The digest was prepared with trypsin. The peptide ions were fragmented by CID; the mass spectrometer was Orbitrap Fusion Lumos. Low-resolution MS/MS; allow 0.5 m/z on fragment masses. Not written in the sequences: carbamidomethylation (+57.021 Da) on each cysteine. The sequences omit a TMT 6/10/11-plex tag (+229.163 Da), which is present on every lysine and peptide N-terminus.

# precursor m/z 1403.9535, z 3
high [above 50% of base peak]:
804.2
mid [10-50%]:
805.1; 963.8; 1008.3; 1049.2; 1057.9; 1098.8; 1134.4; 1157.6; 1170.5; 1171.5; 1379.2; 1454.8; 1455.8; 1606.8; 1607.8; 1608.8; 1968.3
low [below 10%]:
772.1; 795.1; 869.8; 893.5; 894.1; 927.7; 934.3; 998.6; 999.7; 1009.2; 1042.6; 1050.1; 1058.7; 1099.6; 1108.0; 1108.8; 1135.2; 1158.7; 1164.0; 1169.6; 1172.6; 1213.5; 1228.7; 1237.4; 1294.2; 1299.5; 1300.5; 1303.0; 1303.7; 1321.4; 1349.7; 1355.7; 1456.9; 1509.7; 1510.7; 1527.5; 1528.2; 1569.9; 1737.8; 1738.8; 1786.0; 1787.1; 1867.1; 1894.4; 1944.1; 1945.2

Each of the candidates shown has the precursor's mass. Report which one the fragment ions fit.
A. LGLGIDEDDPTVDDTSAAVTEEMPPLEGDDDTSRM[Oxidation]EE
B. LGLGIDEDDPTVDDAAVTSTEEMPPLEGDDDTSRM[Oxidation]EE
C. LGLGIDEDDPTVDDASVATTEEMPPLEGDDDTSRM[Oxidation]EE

LGLGIDEDDPTVDDTSAAVTEEMPPLEGDDDTSRM[Oxidation]EE, listed as A. Matched b and y ions stand at 25 for A, 19 for B and 21 for C.

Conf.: 0.99
Peak labels: y10 = 1170.5 | y11 = 1299.5 | y13 = 1509.7 | y14 = 1606.8 | y14^2 = 804.2 | y15 = 1737.8 | y18^2 = 1049.2 | y19^2 = 1098.8 | y20^2 = 1134.4 | y21^2 = 1169.6 | b7 = 927.7 | b8 = 1042.6 | b9 = 1157.6 | b11 = 1355.7 | b12 = 1454.8 | b13 = 1569.9 | b15 = 1786.0 | b17 = 1944.1 | b18^2 = 1008.3 | b19^2 = 1057.9 | b22^2 = 1237.4 | y17^2 or y8 = 998.6 | b9 iso1 = 1158.7 | y10 iso1 = 1171.5 | y11 iso1 = 1300.5 | b12 iso1 = 1455.8 | y13 iso1 = 1510.7 | y14 iso1 = 1607.8 | y15 iso1 = 1738.8 | b15 iso1 = 1787.1 | b17 iso1 = 1945.2